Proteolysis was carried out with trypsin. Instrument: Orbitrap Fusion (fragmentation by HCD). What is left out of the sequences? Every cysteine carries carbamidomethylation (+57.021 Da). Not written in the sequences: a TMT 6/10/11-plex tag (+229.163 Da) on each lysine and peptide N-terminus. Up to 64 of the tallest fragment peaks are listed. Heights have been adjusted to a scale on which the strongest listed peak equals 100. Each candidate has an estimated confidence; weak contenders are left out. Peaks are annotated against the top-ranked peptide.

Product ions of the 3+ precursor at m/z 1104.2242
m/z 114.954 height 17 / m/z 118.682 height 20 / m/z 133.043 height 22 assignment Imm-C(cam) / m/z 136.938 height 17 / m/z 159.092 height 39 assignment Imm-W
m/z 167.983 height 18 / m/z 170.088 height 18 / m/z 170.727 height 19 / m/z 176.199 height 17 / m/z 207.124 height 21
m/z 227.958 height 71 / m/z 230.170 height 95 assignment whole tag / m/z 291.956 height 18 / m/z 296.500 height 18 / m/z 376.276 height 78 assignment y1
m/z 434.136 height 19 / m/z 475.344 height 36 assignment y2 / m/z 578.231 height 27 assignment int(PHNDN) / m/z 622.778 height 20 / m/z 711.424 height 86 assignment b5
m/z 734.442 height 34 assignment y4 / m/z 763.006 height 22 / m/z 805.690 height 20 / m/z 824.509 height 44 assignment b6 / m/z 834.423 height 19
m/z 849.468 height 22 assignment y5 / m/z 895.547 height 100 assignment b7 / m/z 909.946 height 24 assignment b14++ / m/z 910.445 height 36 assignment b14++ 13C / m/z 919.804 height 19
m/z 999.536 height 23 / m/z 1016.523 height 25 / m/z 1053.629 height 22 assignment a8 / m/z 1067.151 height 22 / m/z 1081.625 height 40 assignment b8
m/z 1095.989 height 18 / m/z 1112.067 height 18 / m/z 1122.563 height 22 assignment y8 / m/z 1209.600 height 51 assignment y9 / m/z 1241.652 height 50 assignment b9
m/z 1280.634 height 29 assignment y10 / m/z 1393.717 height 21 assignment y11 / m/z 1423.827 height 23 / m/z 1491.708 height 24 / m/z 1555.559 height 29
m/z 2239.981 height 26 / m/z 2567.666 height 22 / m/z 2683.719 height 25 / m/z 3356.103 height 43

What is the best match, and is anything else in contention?
GPVLDIAWCPHNDNVIASGSEDCVVK
Confidence in the match: 99%
Could also be: none in contention